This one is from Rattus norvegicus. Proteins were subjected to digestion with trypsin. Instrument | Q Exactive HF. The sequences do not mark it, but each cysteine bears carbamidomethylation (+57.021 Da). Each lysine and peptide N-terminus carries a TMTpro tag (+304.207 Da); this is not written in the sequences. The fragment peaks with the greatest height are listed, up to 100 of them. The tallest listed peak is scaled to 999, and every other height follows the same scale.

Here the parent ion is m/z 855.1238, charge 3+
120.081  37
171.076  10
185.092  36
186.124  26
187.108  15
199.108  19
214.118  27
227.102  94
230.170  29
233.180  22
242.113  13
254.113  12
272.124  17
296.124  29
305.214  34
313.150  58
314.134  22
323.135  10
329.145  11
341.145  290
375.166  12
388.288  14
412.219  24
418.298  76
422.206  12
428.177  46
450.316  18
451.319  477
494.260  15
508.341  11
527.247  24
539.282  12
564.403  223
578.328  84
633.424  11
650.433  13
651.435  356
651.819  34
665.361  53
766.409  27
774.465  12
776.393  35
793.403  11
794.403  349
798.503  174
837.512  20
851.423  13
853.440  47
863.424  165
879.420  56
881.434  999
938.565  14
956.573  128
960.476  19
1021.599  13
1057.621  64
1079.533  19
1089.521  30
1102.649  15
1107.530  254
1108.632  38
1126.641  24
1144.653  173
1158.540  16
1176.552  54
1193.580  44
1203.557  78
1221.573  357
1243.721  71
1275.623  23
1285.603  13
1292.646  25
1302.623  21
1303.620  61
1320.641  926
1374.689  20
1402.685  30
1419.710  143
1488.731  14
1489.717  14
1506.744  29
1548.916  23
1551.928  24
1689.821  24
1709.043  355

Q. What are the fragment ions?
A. 451.319: y1, 564.403: y2, 651.435: y3, 798.503: y4, 956.573: y6, 1057.621: y7, 1144.653: y8, 1243.721: y9, 418.298: b1, 578.328: b2, 665.361: b3, 794.403: b4, 881.434: b5, 1107.530: b7, 1221.573: b8, 1320.641: b9, 1419.710: b10, 1506.744: b11, 633.424: y3-H2O, 837.512: y5-H2O, 938.565: y6-H2O, 1126.641: y8-H2O, 776.393: b4-H2O, 863.424: b5-H2O, 960.476: b6-H2O, 1089.521: b7-H2O, 1203.557: b8-H2O, 1302.623: b9-H2O, 1303.620: b9-NH3, 1402.685: b10-NH3, 1488.731: b11-H2O, 1489.717: b11-NH3, 766.409: a4, 853.440: a5, 1079.533: a7, 1193.580: a8, 1292.646: a9, 185.092: int(SP), 186.124: int(NV-CO), 187.108: int(VS), 199.108: int(PE-CO), 214.118: int(NV), 227.102: int(PE), 296.124: int(ESP-H2O), 314.134: int(ESP), 323.135: int(PEN-H2O), 341.145: int(PEN), 428.177: int(SPEN), 539.282: int(PENVV), 120.081: imm(F), 305.214: whole tag

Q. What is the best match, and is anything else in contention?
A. LCSESPENVVSTTGFSIK (prob. 99%)

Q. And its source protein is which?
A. ADP-ribosylation factor like GTPase 15 (Arl15, A0ABK0LJG8), residues 105 to 122; it is shared, with other genes numbering 1.

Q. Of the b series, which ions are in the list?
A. b1, b2, b3, b4, b5, b7, b8, b9, b10 and b11.

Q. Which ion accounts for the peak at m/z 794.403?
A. You are looking at b4 at m/z 794.403, which corresponds to the first 4 residues (LCSE), charge 1+.